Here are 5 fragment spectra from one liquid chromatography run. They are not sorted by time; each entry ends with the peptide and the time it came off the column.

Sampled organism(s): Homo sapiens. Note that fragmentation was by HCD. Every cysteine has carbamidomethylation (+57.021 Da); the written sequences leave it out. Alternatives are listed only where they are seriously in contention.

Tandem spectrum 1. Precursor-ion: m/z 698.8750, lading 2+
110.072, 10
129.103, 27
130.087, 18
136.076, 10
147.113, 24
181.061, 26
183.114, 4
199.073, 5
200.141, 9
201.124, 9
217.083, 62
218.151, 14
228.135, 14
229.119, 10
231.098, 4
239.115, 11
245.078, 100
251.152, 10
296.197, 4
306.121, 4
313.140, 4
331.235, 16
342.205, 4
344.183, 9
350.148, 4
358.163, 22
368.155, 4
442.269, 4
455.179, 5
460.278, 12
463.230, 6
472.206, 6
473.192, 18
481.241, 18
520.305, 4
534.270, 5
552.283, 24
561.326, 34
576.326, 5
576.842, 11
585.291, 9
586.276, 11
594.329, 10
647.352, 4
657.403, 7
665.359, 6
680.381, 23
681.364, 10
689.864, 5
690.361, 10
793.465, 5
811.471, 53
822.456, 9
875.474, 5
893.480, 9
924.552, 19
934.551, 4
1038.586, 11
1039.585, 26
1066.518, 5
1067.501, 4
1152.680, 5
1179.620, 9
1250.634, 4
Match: DELN[+0.9840]LLHTELAK
Estimated confidence: high
Lower-ranked matches: nothing close
Explained peaks:
110.072,H immonium
129.103,y1-H2O
130.087,y1-NH3
147.113,y1
200.141,y2-H2O
201.124,y2-NH3
217.083,a2
218.151,y2
229.119,internal LN[+0.9840]
231.098,internal TE
239.115,internal HT
245.078,b2
251.152,internal LH
331.235,y3
342.205,internal LN[+0.9840]L
344.183,internal TEL
358.163,b3
442.269,y4-H2O
455.179,b4-H2O
460.278,y4
473.192,b4
481.241,internal LHTE
561.326,y5
576.842,y10(2+)
586.276,b5
680.381,y6-H2O
681.364,y6-NH3
689.864,precursor-H2O(2+)
690.361,precursor-NH3(2+)
793.465,y7-H2O
811.471,y7
924.552,y8
1039.585,y9
1066.518,b9
1152.680,y10
1250.634,b11
RT: 50.7 min

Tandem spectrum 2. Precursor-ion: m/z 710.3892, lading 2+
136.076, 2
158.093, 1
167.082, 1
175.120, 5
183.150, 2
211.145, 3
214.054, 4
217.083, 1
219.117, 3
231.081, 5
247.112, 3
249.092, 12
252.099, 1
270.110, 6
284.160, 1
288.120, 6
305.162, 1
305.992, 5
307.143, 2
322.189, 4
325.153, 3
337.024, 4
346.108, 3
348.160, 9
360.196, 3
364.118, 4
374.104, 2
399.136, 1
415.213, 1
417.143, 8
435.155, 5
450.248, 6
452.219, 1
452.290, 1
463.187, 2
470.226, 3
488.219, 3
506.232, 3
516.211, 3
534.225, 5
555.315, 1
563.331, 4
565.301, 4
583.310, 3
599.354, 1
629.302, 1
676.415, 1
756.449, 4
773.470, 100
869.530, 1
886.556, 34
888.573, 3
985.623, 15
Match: ADTM[+15.9949]VLPIIQFR
Estimated confidence: high
Lower-ranked matches: nothing close
Explained peaks:
158.093,y1-NH3
175.120,y1
183.150,internal LP-CO
211.145,internal LP
217.083,internal DT
219.117,internal M[+15.9949]V-CO
231.081,internal TM[+15.9949]-H2O
247.112,internal M[+15.9949]V
249.092,internal TM[+15.9949]
270.110,b3-H2O
288.120,b3
305.162,y2-NH3
322.189,y2
346.108,internal DTM[+15.9949]-H2O
348.160,internal TM[+15.9949]V
360.196,internal M[+15.9949]VL
364.118,internal DTM[+15.9949]
417.143,b4-H2O
435.155,b4
450.248,y3
452.290,internal PIIQ
463.187,internal DTM[+15.9949]V
470.226,b5-CH4SO
506.232,a5
516.211,b5-H2O
534.225,b5
563.331,y4
583.310,b6-CH4SO
599.354,internal PIIQF
629.302,b6-H2O
676.415,y5
756.449,y6-NH3
773.470,y6
869.530,y7-NH3
886.556,y7
985.623,y8
RT: 57.7 min

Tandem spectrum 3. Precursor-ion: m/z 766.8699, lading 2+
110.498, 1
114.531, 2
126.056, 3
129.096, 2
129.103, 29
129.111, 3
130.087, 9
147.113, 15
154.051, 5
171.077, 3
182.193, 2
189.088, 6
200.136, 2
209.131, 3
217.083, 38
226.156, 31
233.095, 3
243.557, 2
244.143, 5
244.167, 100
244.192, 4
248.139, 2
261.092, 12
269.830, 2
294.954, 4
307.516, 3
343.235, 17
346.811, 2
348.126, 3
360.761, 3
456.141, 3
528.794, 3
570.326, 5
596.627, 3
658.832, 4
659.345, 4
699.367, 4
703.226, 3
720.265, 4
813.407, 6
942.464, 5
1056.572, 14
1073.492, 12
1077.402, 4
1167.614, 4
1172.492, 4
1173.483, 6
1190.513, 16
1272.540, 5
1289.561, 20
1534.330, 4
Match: SEMENENDKIVPK
Estimated confidence: high
Lower-ranked matches: nothing close
Explained peaks:
129.103,y1-H2O
130.087,y1-NH3
147.113,y1
189.088,a2
217.083,b2
226.156,y2-H2O
233.095,internal EM-CO
244.167,y2
261.092,internal EM
343.235,y3
348.126,b3
528.794,y9(2+)
658.832,y11(2+)
703.226,b6-NH3
1056.572,y9
1167.614,y10-H2O
1172.492,b10-H2O
1173.483,b10-NH3
1190.513,b10
1272.540,b11-NH3
1289.561,b11
RT: 28.1 min

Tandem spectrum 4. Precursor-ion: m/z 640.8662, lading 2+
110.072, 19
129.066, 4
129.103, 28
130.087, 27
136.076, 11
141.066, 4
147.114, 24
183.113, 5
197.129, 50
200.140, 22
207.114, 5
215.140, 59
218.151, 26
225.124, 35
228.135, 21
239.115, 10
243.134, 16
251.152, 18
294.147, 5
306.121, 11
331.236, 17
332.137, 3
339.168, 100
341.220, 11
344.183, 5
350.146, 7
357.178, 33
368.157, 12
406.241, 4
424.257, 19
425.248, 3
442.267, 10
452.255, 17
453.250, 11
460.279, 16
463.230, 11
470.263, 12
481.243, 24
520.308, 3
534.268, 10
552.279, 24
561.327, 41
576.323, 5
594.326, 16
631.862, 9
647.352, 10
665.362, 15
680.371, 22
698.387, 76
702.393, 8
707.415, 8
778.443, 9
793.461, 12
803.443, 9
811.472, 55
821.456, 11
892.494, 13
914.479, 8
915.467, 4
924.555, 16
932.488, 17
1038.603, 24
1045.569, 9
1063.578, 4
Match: ELNLLHTELAK
Estimated confidence: high
Lower-ranked matches: nothing close
Explained peaks:
110.072,H immonium
129.103,y1-H2O
130.087,y1-NH3
147.114,y1
200.140,y2-H2O
215.140,a2
218.151,y2
225.124,b2-H2O
228.135,internal LN
239.115,internal HT
243.134,b2
251.152,internal LH
331.236,y3
339.168,b3-H2O
341.220,internal LNL
344.183,internal TEL
350.146,internal HTE-H2O
357.178,b3
368.157,internal HTE
406.241,y7(2+)
442.267,y4-H2O
452.255,b4-H2O
460.279,y4
470.263,b4
481.243,internal LHTE
561.327,y5
631.862,precursor-H2O(2+)
680.371,y6-H2O
698.387,y6
702.393,b6-H2O
793.461,y7-H2O
803.443,b7-H2O
811.472,y7
821.456,b7
924.555,y8
932.488,b8-H2O
1038.603,y9
1045.569,b9-H2O
1063.578,b9
RT: 49.0 min

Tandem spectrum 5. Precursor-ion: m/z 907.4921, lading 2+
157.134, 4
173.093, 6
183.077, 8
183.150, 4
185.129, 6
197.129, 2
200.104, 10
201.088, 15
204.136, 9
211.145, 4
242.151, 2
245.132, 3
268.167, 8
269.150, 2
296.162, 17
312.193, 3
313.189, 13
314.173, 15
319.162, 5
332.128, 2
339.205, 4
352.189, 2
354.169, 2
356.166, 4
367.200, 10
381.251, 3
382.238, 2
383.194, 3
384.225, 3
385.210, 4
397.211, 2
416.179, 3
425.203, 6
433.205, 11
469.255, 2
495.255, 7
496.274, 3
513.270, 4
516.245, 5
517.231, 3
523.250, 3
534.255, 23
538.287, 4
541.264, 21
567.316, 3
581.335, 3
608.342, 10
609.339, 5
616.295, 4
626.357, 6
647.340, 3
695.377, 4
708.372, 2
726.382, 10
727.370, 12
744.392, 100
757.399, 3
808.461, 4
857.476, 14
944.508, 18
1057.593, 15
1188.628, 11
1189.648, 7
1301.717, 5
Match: EALAQLMLSIPLTNDGK
Estimated confidence: high
Lower-ranked matches: nothing close
Explained peaks:
157.134,internal AL-CO
173.093,a2
183.077,b2-H2O
183.150,internal IP-CO
185.129,internal AL
200.104,internal AQ
201.088,b2
204.136,y2
211.145,internal IP
242.151,internal QL
245.132,internal LM
296.162,b3-H2O
312.193,internal PLT
313.189,internal LAQ
314.173,b3
319.162,y3
367.200,b4-H2O
384.225,internal ALAQ
385.210,b4
416.179,y4-NH3
433.205,y4
495.255,b5-H2O
513.270,b5
516.245,y5-H2O
517.231,y5-NH3
534.255,y5
541.264,internal PLTND
608.342,b6-H2O
626.357,b6
647.340,y6
726.382,y7-H2O
727.370,y7-NH3
744.392,y7
757.399,b7
857.476,y8
944.508,y9
1057.593,y10
1188.628,y11
1301.717,y12
RT: 62.2 min